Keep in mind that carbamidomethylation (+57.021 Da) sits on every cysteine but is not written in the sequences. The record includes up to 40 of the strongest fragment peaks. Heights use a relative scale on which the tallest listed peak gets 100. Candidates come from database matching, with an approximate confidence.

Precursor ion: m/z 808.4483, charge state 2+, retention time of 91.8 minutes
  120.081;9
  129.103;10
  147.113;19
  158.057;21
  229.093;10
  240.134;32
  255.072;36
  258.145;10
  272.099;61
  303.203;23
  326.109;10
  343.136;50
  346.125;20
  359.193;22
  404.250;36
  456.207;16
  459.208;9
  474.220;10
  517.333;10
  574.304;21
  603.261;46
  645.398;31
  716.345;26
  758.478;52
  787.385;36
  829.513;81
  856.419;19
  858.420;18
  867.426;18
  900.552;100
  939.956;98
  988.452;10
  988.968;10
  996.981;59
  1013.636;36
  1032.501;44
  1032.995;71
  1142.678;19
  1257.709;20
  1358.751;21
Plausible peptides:
1) [Carbamyl]-TLTDELAALQITGVK	99%
Mods: carbamylation on the N-terminus | Bonds covered: 12 of 14 | Precursor neutral mass: 1614.882 Da
Ion assignments:
mz,ion
129.103,y1-H2O
147.113,y1
240.134,b2-H2O
258.145,b2
303.203,y3
346.125,internal TDE
359.193,b3
404.250,y4
456.207,b4-H2O
459.208,internal LTDE
474.220,b4
517.333,y5
603.261,b5
645.398,y6
716.345,b6
758.478,y7
787.385,b7
829.513,y8
858.420,b8
900.552,y9
1013.636,y10
1142.678,y11
1257.709,y12
1358.751,y13

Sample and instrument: Taxon: Homo sapiens. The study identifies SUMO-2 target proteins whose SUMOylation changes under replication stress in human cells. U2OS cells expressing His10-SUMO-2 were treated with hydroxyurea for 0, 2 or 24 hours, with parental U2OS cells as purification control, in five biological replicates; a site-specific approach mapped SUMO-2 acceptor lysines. Sample conditions: strain: U2OS; treatment: hydroxyurea; time: 2 h; extract: His10-SUMO-2 conjugate purification (denaturing). Proteins were subjected to digestion with trypsin. Precursors were fragmented using HCD.